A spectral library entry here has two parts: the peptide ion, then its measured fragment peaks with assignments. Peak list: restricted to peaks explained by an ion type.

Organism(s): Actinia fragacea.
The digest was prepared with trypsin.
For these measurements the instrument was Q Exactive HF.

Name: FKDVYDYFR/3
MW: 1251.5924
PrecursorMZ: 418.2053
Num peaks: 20
120.08 69 imm F
136.08 100 imm Y
158.09 4 y(1)-17
175.12 30 y(1)
187.11 4 int DV-28
215.10 3 int DV
243.13 3 y(3)(2+)
251.10 6 int YD-28
276.17 5 b(2)
279.10 4 int YD
292.13 3 y(4)-17(2+)
305.16 7 y(2)-17
322.19 23 y(2)
373.18 3 b(3)-18
391.20 8 b(3)
485.25 28 y(3)
490.26 8 b(4)
582.26 6 y(4)-18
600.27 36 y(4)
763.34 3 y(5)
Probability correct: 0.99

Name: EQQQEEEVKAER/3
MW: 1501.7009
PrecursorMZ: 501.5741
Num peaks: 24
101.07 36 imm Q
102.06 45 a(1)
175.12 52 y(1)
240.10 100 b(2)-18
241.08 22 b(2)-17
258.11 15 b(2)
259.09 17 int EE
301.68 23 y(5)(2+)
357.20 15 y(6)-18(2+)
368.15 19 b(3)-18
375.20 60 y(3)
421.72 19 y(7)-18(2+)
430.73 22 y(7)(2+)
486.24 35 y(8)-18(2+)
495.25 23 y(8)(2+)
503.29 64 y(4)
550.27 32 y(9)-18(2+)
550.77 55 y(9)-17(2+)
602.36 38 y(5)
614.30 37 y(10)-18(2+)
614.79 55 y(10)-17(2+)
731.40 26 y(6)
860.44 22 y(7)
989.49 18 y(8)
Probability correct: 0.99